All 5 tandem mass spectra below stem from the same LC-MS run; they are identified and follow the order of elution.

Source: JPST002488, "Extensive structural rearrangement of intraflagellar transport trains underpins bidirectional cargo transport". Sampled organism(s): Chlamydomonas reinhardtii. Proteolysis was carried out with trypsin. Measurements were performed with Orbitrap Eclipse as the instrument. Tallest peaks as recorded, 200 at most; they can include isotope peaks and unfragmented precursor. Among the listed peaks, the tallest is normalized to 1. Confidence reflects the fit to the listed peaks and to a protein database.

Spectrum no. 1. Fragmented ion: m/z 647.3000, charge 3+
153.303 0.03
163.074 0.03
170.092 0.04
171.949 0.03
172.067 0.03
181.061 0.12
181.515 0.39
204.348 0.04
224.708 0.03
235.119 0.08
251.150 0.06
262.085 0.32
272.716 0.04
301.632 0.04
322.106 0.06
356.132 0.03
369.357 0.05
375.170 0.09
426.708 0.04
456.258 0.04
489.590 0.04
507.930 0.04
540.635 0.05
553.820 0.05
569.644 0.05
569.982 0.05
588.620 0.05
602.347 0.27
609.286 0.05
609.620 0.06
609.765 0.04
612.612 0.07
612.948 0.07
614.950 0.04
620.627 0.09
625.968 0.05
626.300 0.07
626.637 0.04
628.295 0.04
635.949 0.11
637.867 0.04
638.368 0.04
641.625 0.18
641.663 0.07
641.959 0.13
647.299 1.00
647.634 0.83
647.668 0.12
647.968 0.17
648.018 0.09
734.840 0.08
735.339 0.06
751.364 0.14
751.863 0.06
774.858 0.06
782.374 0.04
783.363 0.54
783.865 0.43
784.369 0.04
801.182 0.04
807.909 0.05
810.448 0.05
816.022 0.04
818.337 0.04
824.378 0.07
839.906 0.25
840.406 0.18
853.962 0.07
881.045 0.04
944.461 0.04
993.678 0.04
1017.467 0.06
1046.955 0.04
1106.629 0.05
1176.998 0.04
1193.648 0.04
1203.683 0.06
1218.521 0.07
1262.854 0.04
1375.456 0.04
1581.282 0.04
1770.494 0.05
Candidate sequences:
- NM(+15.99)LPHLHEQLEM(+15.99)C(+57.02)QK (0.90)
Formula: C80H130N24O26S3; Theoretical neutral mass: 1938.8750 Da; Mass error: +1.6 ppm; Cleavages seen: 5 of 14; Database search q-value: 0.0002; From protein: Dynein gamma chain, flagellar outer arm (ODA2, Q39575); Measured neutral mass: 1938.878 Da; Order not fixed by the main ion series: N1-M2, H7-K15
Assigned peaks: 262.085 -> b_2, 375.170 -> b_3, 609.286 -> b_5, 609.765 -> y_9^2, 625.968 -> p-CH4SO^3, 626.300 -> p-CH4SO^3 13C, 626.637 -> p-CH4SO^3 13C2, 641.625 -> p-NH3^3, 641.959 -> p-NH3^3 13C, 647.299 -> p^3, 647.634 -> p^3 13C, 647.968 -> p^3 13C2, 734.840 -> y_11^2, 735.339 -> y_11^2 13C, 751.364 -> y_12-CH4SO^2, 751.863 -> y_12-CH4SO^2 13C, 774.858 -> y_12-NH3^2, 783.363 -> y_12^2, 783.865 -> y_12^2 13C, 784.369 -> y_12^2 13C2, 807.909 -> y_13-CH4SO^2, 839.906 -> y_13^2, 840.406 -> y_13^2 13C, 1017.467 -> y_8-CH4SO, 1218.521 -> y_9

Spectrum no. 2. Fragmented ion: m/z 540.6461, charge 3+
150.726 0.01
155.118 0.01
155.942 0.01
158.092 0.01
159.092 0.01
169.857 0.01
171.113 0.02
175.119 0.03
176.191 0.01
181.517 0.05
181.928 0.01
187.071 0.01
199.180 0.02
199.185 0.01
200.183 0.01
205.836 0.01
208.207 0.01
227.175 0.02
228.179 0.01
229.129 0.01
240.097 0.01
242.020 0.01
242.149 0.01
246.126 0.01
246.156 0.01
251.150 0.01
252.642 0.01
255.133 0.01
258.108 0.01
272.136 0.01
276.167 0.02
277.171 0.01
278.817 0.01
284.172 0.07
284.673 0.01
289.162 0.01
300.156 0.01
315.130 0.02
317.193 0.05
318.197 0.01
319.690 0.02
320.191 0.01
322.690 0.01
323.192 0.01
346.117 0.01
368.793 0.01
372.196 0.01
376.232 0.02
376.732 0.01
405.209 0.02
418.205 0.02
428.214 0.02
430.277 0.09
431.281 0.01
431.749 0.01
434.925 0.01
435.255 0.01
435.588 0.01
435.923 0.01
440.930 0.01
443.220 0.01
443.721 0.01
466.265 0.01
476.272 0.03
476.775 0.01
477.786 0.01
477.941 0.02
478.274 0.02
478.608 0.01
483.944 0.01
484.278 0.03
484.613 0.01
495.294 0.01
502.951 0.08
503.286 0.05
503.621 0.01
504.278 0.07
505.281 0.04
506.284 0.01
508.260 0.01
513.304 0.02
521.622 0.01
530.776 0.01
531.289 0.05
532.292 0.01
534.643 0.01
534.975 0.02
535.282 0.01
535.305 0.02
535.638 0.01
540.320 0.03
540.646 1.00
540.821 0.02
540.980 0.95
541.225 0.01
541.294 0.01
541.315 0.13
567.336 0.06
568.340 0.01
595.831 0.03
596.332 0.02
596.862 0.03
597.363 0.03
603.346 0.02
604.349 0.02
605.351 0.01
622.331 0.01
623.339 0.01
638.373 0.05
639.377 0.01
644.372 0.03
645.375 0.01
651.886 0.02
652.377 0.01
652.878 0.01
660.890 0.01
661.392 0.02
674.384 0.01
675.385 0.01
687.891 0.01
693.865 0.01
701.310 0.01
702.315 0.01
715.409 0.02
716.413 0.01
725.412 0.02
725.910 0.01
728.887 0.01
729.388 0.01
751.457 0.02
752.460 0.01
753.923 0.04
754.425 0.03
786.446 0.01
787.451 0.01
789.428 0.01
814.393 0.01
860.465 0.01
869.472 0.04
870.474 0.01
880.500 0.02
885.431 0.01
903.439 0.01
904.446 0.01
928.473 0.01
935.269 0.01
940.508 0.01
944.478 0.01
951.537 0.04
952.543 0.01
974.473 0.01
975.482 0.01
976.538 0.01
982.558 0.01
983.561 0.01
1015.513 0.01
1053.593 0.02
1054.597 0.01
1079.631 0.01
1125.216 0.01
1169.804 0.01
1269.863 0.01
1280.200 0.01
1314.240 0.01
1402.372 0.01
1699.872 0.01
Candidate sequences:
- LGEQLKAEIAHLAAR (0.99)
Formula: C71H122N22O21; Theoretical neutral mass: 1618.9155 Da; Mass error: +0.6 ppm; Cleavages seen: 14 of 14; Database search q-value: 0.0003; From protein: Cyclic phosphodiesterase (CHLRE_10g419550v5, A8ICY6); Measured neutral mass: 1618.916 Da; Order not fixed by the main ion series: none
Assigned peaks: 158.092 -> y_1-NH3, 171.113 -> b_2, 175.119 -> y_1, 187.071 -> internal-GE, 229.129 -> y_2-NH3, 240.097 -> internal-EQ-H2O, 242.149 -> internal-QL, 246.156 -> y_2, 251.150 -> internal-HL, 258.108 -> internal-EQ, 284.172 -> y_5^2, 284.673 -> y_5^2 13C, 300.156 -> b_3, 315.130 -> internal-GEQ, 317.193 -> y_3, 318.197 -> y_3 13C, 319.690 -> y_6^2, 320.191 -> y_6^2 13C, 376.232 -> y_7^2, 376.732 -> y_7^2 13C, 428.214 -> b_4, 430.277 -> y_4, 431.281 -> y_4 13C, 431.749 -> y_8-H2O^2, 440.930 -> y_12^3, 476.272 -> y_9^2, 476.775 -> y_9^2 13C, 483.944 -> y_13^3, 502.951 -> y_14^3, 503.286 -> y_14^3 13C, 503.621 -> y_14^3 13C2, 534.643 -> p-H2O^3, 534.975 -> p-NH3^3, 535.305 -> p-NH3^3 13C, 535.638 -> p-NH3^3 13C2, 540.646 -> p^3, 540.980 -> p^3 13C, 541.315 -> p^3 13C2, 567.336 -> y_5, 568.340 -> y_5 13C, 595.831 -> b_11^2, 596.332 -> b_11^2 13C, 596.862 -> y_11^2, 638.373 -> y_6, 639.377 -> y_6 13C, 651.886 -> y_12-H2O^2, 652.377 -> b_12^2, 652.878 -> b_12^2 13C, 660.890 -> y_12^2, 661.392 -> y_12^2 13C, 687.891 -> b_13^2, 725.412 -> y_13^2, 725.910 -> y_13^2 13C, 751.457 -> y_7, 752.460 -> y_7 13C, 753.923 -> y_14^2, 754.425 -> y_14^2 13C, 869.472 -> b_8, 870.474 -> b_8 13C, 880.500 -> y_8, 951.537 -> y_9, 952.543 -> y_9 13C, 982.558 -> b_9, 983.561 -> b_9 13C, 1053.593 -> b_10, 1054.597 -> b_10 13C, 1079.631 -> y_10
Further peaks fit a co-eluting peptide: ILEQLC(+57.02)ANAVVETR [z=3] - 227.175 -> b_2, 276.167 -> y_2, 405.209 -> y_3, 484.278 -> b_4, 504.278 -> y_4, 597.363 -> b_5, 603.346 -> y_5, 674.384 -> y_6

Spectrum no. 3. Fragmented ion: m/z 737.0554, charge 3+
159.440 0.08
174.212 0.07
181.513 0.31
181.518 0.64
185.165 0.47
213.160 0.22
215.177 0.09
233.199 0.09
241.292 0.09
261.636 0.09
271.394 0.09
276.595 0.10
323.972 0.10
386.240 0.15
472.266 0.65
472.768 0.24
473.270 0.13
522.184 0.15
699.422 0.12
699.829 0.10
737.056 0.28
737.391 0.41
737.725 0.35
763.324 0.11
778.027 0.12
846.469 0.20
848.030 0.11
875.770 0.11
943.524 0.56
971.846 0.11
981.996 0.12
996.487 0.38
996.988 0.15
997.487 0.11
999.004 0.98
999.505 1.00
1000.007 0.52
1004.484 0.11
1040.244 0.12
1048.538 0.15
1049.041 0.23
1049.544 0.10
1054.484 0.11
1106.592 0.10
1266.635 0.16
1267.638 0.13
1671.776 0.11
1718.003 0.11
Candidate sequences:
- IVDENYQIKYPPYLSPAAK (0.90)
Formula: C104H157N23O30; Theoretical neutral mass: 2208.1467 Da; Mass error: -1.0 ppm; Cleavages seen: 6 of 18; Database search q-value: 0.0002; Measured neutral mass: 2208.144 Da; Order not fixed by the main ion series: D3-K9, P12-S15, P16-K19
Assigned peaks: 185.165 -> a_2, 213.160 -> b_2, 386.240 -> y_4, 472.266 -> y_9^2, 472.768 -> y_9^2 13C, 473.270 -> y_9^2 13C2, 522.184 -> internal-DENY, 737.056 -> p^3, 737.391 -> p^3 13C, 737.725 -> p^3 13C2, 846.469 -> y_8, 943.524 -> y_9, 999.004 -> y_17^2, 999.505 -> y_17^2 13C, 1000.007 -> y_17^2 13C2, 1048.538 -> y_18^2, 1049.041 -> y_18^2 13C, 1049.544 -> y_18^2 13C2, 1106.592 -> y_10, 1266.635 -> b_10, 1267.638 -> b_10 13C

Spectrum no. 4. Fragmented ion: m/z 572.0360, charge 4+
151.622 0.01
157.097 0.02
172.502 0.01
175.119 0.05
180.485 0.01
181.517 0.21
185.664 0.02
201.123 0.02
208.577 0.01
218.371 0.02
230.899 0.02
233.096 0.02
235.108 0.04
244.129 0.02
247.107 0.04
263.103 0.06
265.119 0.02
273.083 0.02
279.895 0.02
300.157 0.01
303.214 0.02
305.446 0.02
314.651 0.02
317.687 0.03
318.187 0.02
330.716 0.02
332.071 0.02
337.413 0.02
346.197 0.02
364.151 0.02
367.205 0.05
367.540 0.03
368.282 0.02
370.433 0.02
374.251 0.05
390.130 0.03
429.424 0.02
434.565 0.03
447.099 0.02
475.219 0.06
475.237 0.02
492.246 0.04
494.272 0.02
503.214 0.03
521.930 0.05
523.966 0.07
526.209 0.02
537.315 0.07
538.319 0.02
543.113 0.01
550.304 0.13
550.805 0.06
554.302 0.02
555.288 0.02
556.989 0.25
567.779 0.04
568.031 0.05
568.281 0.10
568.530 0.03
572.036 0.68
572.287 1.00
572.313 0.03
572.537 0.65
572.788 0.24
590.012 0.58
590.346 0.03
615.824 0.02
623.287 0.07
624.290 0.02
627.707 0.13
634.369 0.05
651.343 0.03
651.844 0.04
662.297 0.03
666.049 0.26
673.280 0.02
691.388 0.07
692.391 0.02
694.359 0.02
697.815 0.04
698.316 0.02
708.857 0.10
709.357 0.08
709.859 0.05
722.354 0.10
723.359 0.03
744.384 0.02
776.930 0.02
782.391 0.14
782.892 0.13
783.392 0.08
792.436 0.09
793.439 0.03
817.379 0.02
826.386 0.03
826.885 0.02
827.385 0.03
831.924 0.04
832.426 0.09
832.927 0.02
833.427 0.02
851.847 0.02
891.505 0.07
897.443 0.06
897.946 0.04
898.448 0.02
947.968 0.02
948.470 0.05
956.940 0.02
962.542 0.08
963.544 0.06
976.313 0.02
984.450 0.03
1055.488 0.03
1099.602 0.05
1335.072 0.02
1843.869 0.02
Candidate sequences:
- KDFTMVFDAMHAVTGPYAKR (0.99)
Formula: C103H157N27O28S2; Theoretical neutral mass: 2284.1133 Da; Mass error: +0.7 ppm; Cleavages seen: 18 of 19; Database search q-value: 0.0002; From protein: phosphoglucomutase (alpha-D-glucose-1,6-bisphosphate-dependent) (CHLRE_06g278210v5, A8J8Z1); Measured neutral mass: 2284.115 Da; Order not fixed by the main ion series: K1-D2
Assigned peaks: 175.119 -> y_1, 201.123 -> internal-VT, 233.096 -> internal-TM, 235.108 -> internal-YA, 244.129 -> b_2, 263.103 -> internal-DF, 303.214 -> y_2, 317.687 -> y_5^2, 318.187 -> y_5^2 13C, 346.197 -> y_6^2, 364.151 -> internal-DFT, 367.205 -> y_10^3, 367.540 -> y_10^3 13C, 374.251 -> y_3, 434.565 -> y_12^3, 475.219 -> b_4-NH3, 492.246 -> b_4, 521.930 -> y_14^3, 537.315 -> y_4, 538.319 -> y_4 13C, 550.304 -> y_10^2, 550.805 -> y_10^2 13C, 567.779 -> p-NH3^4, 568.031 -> p-NH3^4 13C, 568.281 -> p-NH3^4 13C2, 568.530 -> p-NH3^4 13C3, 572.036 -> p^4, 572.287 -> p^4 13C, 572.537 -> p^4 13C2, 572.788 -> p^4 13C3, 615.824 -> y_11^2, 623.287 -> b_5, 624.290 -> b_5 13C, 634.369 -> y_5, 651.343 -> y_12^2, 651.844 -> y_12^2 13C, 662.297 -> b_11^2, 691.388 -> y_6, 692.391 -> y_6 13C, 694.359 -> a_6, 697.815 -> b_12^2, 698.316 -> b_12^2 13C, 708.857 -> y_13^2, 709.357 -> y_13^2 13C, 709.859 -> y_13^2 13C2, 722.354 -> b_6, 723.359 -> b_6 13C, 782.391 -> y_14^2, 782.892 -> y_14^2 13C, 783.392 -> y_14^2 13C2, 792.436 -> y_7, 793.439 -> y_7 13C, 817.379 -> b_15-H2O^2, 826.386 -> b_15^2, 826.885 -> b_15^2 13C, 827.385 -> b_15^2 13C2, 831.924 -> y_15^2, 832.426 -> y_15^2 13C, 832.927 -> y_15^2 13C2, 833.427 -> y_15^2 13C3, 891.505 -> y_8, 897.443 -> y_16^2, 897.946 -> y_16^2 13C, 898.448 -> y_16^2 13C2, 947.968 -> y_17^2, 948.470 -> y_17^2 13C, 962.542 -> y_9, 963.544 -> y_9 13C, 984.450 -> b_8, 1055.488 -> b_9, 1099.602 -> y_10

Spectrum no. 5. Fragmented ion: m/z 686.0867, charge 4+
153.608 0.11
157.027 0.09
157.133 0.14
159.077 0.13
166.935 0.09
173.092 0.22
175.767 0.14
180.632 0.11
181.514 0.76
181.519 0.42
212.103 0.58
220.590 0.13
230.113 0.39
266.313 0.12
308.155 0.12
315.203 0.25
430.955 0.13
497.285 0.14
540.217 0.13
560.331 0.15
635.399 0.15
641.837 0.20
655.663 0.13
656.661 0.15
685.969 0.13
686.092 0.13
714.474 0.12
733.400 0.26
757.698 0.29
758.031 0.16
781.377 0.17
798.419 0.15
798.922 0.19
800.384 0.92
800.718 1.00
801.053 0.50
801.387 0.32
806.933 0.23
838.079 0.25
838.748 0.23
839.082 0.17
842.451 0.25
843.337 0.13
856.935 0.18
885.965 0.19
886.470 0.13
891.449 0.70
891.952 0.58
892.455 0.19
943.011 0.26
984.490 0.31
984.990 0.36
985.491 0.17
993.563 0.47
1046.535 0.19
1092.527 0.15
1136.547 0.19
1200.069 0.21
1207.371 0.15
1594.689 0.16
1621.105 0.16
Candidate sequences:
- ASALGASDTWADLAEHVAANTEAWKR (0.90)
Formula: C119H181N35O40; Theoretical neutral mass: 2740.3205 Da; Mass error: -1.0 ppm; Cleavages seen: 12 of 25; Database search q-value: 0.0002; Measured neutral mass: 2740.318 Da; Order not fixed by the main ion series: A1-S2, D8-T9, A11-D12, L13-E15, H16-V17, A18-E22, A23-R26
Assigned peaks: 159.077 -> b_2, 212.103 -> b_3-H2O, 230.113 -> b_3, 560.331 -> y_4, 641.837 -> y_11^2, 656.661 -> y_17^3, 686.092 -> p^4, 757.698 -> y_20^3, 758.031 -> y_20^3 13C, 781.377 -> y_21^3, 798.419 -> y_14^2, 798.922 -> y_14^2 13C, 800.384 -> y_22^3, 800.718 -> y_22^3 13C, 801.053 -> y_22^3 13C2, 801.387 -> y_22^3 13C3, 838.079 -> y_23^3, 891.449 -> y_16^2, 891.952 -> y_16^2 13C, 892.455 -> y_16^2 13C2, 984.490 -> y_17^2, 984.990 -> y_17^2 13C, 985.491 -> y_17^2 13C2, 1046.535 -> y_9, 1092.527 -> y_19^2, 1200.069 -> y_22^2